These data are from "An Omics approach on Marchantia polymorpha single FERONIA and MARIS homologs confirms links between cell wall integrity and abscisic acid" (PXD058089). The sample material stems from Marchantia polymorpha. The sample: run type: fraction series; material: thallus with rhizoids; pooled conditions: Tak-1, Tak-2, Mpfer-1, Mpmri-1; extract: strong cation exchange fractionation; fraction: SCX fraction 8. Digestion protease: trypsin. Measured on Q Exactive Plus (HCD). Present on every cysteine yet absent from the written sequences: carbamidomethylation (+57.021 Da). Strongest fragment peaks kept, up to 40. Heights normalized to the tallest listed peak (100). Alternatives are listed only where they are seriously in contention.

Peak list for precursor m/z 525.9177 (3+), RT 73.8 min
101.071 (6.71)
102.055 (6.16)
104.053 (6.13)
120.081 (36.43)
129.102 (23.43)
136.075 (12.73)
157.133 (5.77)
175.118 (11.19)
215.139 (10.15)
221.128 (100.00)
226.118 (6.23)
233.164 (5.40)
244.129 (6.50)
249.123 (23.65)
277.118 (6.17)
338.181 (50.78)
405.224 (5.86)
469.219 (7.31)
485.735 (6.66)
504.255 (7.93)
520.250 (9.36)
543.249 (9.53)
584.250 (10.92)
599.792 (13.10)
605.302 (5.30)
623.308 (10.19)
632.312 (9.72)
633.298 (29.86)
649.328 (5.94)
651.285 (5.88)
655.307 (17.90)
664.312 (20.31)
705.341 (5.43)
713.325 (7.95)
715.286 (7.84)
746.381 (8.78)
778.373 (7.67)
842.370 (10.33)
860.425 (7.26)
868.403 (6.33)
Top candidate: TFELDKEIM[+15.9949]DYR [near certain, 99%]
Modified residues: oxidation on M9 | Elemental formula: C69H106N16O24S | Theoretical neutral mass: 1574.7287 Da | Bond coverage: 8 of 11 | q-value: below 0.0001 | Observed mass: 1574.731 Da
Identified fragments: 102.055 immonium E | 104.053 immonium M | 120.081 immonium F | 136.075 immonium Y | 175.118 y1 | 221.128 a2 | 244.129 int DK | 249.123 b2 | 277.118 int FE | 338.181 y2 | 485.735 y7²⁺ | 543.249 y8²⁺ | 599.792 y9²⁺ | 632.312 y10-CH4SO²⁺ | 649.328 y5-CH4SO | 655.307 y10-H2O²⁺ | 664.312 y10²⁺ | 713.325 y5 | 778.373 y6-CH4SO | 842.370 y6